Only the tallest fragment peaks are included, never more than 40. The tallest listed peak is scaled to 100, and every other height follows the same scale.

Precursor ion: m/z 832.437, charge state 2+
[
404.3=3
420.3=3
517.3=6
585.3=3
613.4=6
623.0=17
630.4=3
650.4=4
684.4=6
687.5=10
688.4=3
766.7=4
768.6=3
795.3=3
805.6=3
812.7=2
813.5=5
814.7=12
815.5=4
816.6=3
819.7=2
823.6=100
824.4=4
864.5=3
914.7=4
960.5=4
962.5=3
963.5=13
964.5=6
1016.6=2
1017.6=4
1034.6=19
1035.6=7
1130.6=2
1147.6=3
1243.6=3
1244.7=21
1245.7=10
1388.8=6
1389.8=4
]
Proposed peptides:
1) QFGSPLAEFGLIQEK, 99%
Modified residues: none; Formula: C77H118N18O23; Explained intensity: 70%; Bond coverage: 5 of 14; Neutral mass: 1662.859 Da; Order not fixed by the main ion series: F2-S4, P5-A7, E8-F9, G10-I12, Q13-K15
Ion assignments: precursor-H2O^2+ = 823.6; y11 = 1244.7; y9 or b10 = 1034.6; y11^2+ = 623.0; y8 = 963.5; y11 M+1 = 1245.7; y6 = 687.5; b7-NH3 = 684.4; y8 M+1 = 964.5; b8-NH3 = 813.5; b9-NH3 = 960.5; y3 = 404.3; b4 = 420.3; b12-NH3 = 1243.6; y14^2+ = 768.6; y6 M+1 = 688.4

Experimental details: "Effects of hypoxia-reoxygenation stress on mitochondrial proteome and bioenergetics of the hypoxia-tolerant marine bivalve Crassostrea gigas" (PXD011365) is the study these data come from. The sample was sourced from Magallana gigas. Sample details: material: gill mitochondria; extract: phosphoprotein-enriched mitochondrial proteins. The enzyme used for digestion was trypsin. The fragment scans are low resolution (about ±0.5 m/z).